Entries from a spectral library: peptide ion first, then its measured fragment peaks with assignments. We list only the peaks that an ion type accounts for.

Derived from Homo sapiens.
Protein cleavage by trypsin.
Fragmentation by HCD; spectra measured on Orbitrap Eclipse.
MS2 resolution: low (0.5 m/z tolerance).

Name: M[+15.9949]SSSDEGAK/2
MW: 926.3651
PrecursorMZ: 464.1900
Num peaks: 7
147.5 34 y1
218.4 42 y2
235.3 56 b2
455.3 37 precursor-H2O 2+
524.4 37 b5
606.2 100 y6
693.5 42 y7
Reliability: 0.99

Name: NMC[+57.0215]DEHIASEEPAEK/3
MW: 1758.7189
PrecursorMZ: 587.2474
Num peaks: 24
110.1 8 immonium H
147.1 13 y1
218.0 30 a2
229.2 7 b2-NH3
246.1 15 b2
258.1 16 y2-H2O
276.2 27 y2
444.2 56 y4
445.4 17 y4 isotope
573.3 11 y5
678.1 23 y12 2+
702.3 11 y6
758.1 100 y13 2+
771.4 7 y7-H2O
787.3 13 b6
789.5 56 y7
790.4 20 y7 isotope
823.7 28 y14 2+
860.4 77 y8
861.5 15 y8 isotope
955.5 8 y9-H2O
973.5 24 y9
974.4 15 y9 isotope
1110.6 7 y10
Reliability: 0.99

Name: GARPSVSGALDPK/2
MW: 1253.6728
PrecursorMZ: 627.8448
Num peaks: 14
101.1 5 a2
129.1 14 b2
147.2 11 y1
226.1 11 y2-H2O
244.1 100 y2
285.2 5 b3
359.2 5 y3
551.3 4 b6-NH3
583.4 4 y6-NH3
618.6 8 precursor-H2O 2+
783.4 4 b9
896.5 4 b10
1011.6 85 b11
1012.7 35 b11 isotope
Reliability: 0.99